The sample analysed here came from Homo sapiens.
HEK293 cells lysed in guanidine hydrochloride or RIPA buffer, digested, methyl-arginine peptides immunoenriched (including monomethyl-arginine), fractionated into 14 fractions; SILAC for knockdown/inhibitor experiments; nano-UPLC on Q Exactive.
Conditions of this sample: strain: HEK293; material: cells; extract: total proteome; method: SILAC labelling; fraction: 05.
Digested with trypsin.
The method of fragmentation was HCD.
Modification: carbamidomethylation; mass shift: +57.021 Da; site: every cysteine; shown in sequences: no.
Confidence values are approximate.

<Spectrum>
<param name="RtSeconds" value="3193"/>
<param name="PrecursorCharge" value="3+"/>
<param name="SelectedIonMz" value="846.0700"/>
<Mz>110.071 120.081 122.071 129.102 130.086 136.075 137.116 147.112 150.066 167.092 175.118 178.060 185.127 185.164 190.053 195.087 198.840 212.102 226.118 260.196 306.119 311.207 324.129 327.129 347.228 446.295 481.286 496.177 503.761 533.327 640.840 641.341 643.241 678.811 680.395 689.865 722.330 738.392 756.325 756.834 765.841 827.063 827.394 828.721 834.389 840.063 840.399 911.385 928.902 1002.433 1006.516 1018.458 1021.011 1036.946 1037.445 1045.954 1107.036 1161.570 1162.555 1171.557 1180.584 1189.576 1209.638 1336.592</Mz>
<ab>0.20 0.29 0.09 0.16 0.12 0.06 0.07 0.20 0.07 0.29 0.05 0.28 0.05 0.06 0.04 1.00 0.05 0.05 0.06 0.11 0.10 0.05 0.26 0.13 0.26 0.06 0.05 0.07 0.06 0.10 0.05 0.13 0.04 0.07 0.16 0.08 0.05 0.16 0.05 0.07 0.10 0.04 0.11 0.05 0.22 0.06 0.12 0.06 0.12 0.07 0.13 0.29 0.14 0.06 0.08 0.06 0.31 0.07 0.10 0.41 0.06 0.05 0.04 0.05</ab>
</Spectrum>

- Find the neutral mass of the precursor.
  Computed: 2535.188 Da. Method: (m/z − 1.00728) × 3.

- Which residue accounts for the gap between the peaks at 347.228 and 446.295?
  The gap amounts to 99.067; the matching residue is valine (V) at residue mass 99.068.

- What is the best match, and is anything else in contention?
  GHEGDFLIRDSESSPNDFSVSLK
How sure: 0.99

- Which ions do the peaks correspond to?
  immonium H = 110.071; immonium F = 120.081; y1-18 = 129.102; y1-17 = 130.086; y1 = 147.112; a2 = 167.092; b2 = 195.087; int. PN = 212.102; y2 = 260.196; b3-18 = 306.119; b3 = 324.129; int. PND = 327.129; y3 = 347.228; y4 = 446.295; b5 = 496.177; y9^2+ = 503.761; y5 = 533.327; b6 = 643.241; b12^2+ = 678.811; y6 = 680.395; b13^2+ = 722.330; b7 = 756.325; b14-18^2+ = 756.834; b14^2+ = 765.841; y22^3+ = 827.063; y22^3+ isotope = 827.394; y15^2+ = 834.389; prec-18^3+ = 840.063; prec-17^3+ = 840.399; b17^2+ = 928.902; b18^2+ = 1002.433; y9 = 1006.516; y18^2+ = 1021.011; b19-18^2+ = 1036.946; b19-17^2+ = 1037.445; b19^2+ = 1045.954; y20^2+ = 1107.036; y21^2+ = 1171.557; y11 = 1180.584